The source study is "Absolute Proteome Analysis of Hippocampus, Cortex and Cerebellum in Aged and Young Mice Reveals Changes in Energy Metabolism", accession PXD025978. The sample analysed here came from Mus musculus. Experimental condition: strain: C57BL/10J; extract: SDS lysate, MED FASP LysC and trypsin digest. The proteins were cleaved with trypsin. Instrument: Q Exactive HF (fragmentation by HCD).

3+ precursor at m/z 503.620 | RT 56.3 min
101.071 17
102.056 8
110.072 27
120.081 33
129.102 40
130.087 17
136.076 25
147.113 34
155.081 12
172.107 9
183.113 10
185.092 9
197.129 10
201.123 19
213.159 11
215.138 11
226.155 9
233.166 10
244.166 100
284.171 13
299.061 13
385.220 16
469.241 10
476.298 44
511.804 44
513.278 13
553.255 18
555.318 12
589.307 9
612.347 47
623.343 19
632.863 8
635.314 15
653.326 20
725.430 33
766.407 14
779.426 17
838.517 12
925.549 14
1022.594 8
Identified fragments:
mz,ion
147.113,y1
284.171,y2
385.220,y3
513.278,y4
612.347,y5
725.430,y6
838.517,y7
925.549,y8
1022.594,y9
511.804,y9++
555.318,y10++
129.102,y1-H2O
130.087,y1-NH3
469.241,b5-H2O
653.326,b7-H2O
766.407,b8-H2O
101.071,a1
172.107,a2
183.113,internal LS-H2O
185.092,internal SP
201.123,internal LS
213.159,internal IV
110.072,immonium H
Suggested sequence: QALSSPSLIVQTHK
ID confidence: near certain, 99%
Other candidates: none close
PTMs: none
Molecular formula: C66H113N19O21
Cleavages seen: 10 of 13
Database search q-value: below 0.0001
Protein: Protein sprouty homolog 3 (Spry3, Q3UUD2)
Residues whose order the peaks leave open: Q1-S4